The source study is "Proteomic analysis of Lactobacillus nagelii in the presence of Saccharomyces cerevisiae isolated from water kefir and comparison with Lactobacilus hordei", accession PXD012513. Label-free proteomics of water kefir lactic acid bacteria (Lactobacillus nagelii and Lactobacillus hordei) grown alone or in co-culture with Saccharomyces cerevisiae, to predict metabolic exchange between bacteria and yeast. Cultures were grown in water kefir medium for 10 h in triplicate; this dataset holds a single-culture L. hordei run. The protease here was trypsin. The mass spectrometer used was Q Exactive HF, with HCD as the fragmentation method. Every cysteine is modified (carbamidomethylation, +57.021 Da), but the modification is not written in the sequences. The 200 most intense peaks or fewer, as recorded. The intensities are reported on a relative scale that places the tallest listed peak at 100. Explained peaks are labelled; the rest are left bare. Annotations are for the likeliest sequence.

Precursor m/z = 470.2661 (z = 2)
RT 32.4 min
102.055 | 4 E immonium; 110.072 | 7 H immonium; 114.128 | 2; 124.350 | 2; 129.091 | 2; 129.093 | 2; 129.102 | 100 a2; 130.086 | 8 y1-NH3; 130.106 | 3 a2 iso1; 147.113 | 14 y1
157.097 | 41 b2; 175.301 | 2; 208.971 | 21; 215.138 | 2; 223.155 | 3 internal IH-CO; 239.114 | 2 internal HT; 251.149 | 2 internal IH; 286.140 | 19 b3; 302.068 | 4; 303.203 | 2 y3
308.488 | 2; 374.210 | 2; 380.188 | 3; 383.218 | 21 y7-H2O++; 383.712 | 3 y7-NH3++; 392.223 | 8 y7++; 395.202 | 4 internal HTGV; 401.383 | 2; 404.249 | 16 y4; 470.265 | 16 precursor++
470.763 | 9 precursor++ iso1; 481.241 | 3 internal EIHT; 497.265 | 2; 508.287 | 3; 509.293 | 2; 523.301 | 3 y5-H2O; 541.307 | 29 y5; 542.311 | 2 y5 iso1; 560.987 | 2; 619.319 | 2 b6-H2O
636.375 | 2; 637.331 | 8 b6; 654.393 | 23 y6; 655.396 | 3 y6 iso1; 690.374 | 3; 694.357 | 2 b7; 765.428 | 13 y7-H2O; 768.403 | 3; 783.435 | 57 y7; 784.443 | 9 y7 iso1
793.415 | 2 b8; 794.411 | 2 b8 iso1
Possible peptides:
1. GVEIHTGVK, probability 0.99
Chemical formula: C41H70N12O13
Backbone bonds with an ion: 7 of 8
Source protein: FAD-dependent oxidoreductase (BSQ49_09185, A0A3S6QVU3)
Location: 219-227
Observed mass: 938.518 Da
Order taken from the database: G1-V2